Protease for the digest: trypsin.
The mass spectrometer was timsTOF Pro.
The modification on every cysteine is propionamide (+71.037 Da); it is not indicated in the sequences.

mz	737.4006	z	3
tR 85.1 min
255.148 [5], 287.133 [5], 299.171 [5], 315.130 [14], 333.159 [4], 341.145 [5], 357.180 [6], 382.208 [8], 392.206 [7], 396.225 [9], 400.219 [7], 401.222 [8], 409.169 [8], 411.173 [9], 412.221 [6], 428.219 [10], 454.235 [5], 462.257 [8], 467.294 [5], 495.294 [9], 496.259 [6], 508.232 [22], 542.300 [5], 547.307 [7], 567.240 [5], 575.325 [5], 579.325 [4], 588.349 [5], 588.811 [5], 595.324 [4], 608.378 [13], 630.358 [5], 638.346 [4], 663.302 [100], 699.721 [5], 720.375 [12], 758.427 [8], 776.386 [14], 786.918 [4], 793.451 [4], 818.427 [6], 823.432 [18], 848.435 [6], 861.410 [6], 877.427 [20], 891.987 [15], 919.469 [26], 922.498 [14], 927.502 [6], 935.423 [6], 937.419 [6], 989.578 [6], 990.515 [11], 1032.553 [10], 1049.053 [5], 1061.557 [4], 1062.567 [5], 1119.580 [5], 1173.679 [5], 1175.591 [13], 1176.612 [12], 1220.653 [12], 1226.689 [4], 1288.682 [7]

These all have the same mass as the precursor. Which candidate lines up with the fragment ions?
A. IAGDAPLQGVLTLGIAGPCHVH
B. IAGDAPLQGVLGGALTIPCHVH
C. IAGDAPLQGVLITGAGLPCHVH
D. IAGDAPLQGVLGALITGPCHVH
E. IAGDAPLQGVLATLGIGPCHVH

B; IAGDAPLQGVLGGALTIPCHVH.

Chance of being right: 0.99
Fragment assignments:
- 663.302: y5
- 508.232: internal-PCHV
- 877.427: y7
- 823.432: b9
- 891.987: y17^2
- 315.130: internal-AGDA
- 922.498: b10
- 776.386: y6
- 608.378: internal-PLQGVL
- 1175.591: y11
- 1220.653: b14
- 990.515: y8
- 428.219: b5
- 495.294: internal-PLQGV
- 396.225: internal-PLQG
- 400.219: a5
- 1288.682: y12
- 392.206: y3
- 927.502: y18^2
- 357.180: b4
- 299.171: internal-LQG
- 341.145: internal-GDAP
- 1049.053: y21^2
- 1062.567: y9 M+1
- 255.148: y2
- 786.918: y15^2
- 1061.557: y9
- 638.346: b7